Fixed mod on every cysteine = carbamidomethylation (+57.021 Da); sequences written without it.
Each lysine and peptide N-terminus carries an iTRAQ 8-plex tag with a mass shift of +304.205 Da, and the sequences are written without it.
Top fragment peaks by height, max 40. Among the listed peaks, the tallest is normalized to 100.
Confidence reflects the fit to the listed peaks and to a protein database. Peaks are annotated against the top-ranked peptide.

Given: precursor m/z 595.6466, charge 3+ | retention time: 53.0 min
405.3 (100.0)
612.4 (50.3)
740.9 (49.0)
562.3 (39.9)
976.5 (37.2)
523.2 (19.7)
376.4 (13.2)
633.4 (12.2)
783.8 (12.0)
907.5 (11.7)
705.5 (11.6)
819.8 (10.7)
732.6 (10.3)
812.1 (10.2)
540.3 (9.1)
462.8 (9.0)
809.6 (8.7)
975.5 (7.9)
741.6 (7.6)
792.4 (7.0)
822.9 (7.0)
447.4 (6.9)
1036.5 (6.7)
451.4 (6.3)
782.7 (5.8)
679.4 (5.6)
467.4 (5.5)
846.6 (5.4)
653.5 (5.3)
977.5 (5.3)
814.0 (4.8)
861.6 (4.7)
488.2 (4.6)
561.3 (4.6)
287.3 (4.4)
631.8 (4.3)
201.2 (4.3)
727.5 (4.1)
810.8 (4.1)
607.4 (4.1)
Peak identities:
540.3 → y(3)
809.6 → y(5)
405.3 → y(5)++
462.8 → y(6)++
612.4 → y(9)++
705.5 → y(11)++
376.4 → b(1)
447.4 → b(2)
562.3 → b(3)
633.4 → b(4)
861.6 → b(6)
976.5 → b(7)
523.2 → y(3)-NH3
679.4 → y(4)-NH3
792.4 → y(5)-NH3
907.5 → y(6)-NH3
1036.5 → y(7)-NH3
732.6 → b(10)++ or b(5)
977.5 → b(7) isotope
Match: AADAVEDLRW[Dioxidation]FR
Estimated probability: 85%
Modified residues: dioxidation on W10 | Molecular formula: C72[13C]7H121N22[15N]O24 | Monoisotopic mass: 1783.9160 Da | Mass error: +1.1 ppm | Intensity explained: 68% | Bonds covered: 7 of 11 | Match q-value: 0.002 | Order not shown by the fragments: V5-E6, L8-R9, W10-R12

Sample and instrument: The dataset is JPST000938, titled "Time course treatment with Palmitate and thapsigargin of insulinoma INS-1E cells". The sample was taken from Rattus rattus. Conditions of this sample: material: INS-1E insulinoma cells; strain: INS-1E. The peptides result from digestion with trypsin. Acquired on LTQ Orbitrap Velos with CID. Expect fragment mass errors of up to 0.5 m/z.